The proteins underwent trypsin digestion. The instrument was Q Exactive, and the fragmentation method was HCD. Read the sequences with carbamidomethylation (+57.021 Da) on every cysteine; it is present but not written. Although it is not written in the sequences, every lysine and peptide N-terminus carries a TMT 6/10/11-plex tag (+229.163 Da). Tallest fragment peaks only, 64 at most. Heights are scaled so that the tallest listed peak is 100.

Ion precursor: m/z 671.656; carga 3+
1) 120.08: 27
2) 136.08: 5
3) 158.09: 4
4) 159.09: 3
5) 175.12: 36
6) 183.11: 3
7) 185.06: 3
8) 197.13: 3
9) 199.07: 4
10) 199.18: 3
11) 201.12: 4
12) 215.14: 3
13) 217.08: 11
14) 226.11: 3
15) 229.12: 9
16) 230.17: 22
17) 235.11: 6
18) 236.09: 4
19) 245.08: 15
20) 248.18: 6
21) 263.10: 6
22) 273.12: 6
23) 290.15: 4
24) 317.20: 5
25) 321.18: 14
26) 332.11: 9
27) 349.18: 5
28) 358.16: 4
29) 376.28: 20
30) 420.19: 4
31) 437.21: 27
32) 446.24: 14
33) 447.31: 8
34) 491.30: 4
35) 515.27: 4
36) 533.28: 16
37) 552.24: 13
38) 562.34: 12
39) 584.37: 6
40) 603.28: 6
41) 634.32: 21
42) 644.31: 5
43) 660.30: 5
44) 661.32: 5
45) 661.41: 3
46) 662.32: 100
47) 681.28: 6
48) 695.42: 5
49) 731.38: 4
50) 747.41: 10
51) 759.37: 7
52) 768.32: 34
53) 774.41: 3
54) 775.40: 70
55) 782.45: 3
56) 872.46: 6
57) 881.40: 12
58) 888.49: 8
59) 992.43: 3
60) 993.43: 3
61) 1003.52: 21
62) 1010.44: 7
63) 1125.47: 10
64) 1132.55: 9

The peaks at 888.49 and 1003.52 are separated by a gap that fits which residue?
Peak-to-peak difference 115.03; matches aspartate (D), residue mass 115.03.

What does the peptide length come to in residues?
The peptide is 15 residues long.

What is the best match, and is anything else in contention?
SESELIDELSEDFDR (secure, 99%)

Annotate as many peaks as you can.
175.12 -> y_1+; 290.15 -> y_2+; 437.21 -> y_3+; 552.24 -> y_4+; 681.28 -> y_5+; 768.32 -> y_6+; 881.40 -> y_7+; 1010.44 -> y_8+; 1125.47 -> y_9+; 317.20 -> b_1+; 446.24 -> b_2+; 533.28 -> b_3+; 662.32 -> b_4+; 775.40 -> b_5+; 888.49 -> b_6+; 1003.52 -> b_7+; 1132.55 -> b_8+; 158.09 -> y_1-NH3+; 273.12 -> y_2-NH3+; 420.19 -> y_3-NH3+; 992.43 -> y_8-H2O+; 515.27 -> b_3-H2O+; 644.31 -> b_4-H2O+; 634.32 -> a_4+; 747.41 -> a_5+; 183.11 -> int. LS-H2O; 199.07 -> int. ES-H2O; 201.12 -> int. LS; 217.08 -> int. ES; 229.12 -> int. ID; 235.11 -> int. DF-CO; 245.08 -> int. DE; 263.10 -> int. DF; 332.11 -> int. SED; 358.16 -> int. IDE; 120.08 -> imm F; 230.17 -> cleaved tag; 993.43 -> y_8-H2O+ M+1

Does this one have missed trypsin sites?
No missed sites.

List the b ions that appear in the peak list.
b1, b2, b3, b4, b5, b6, b7 and b8.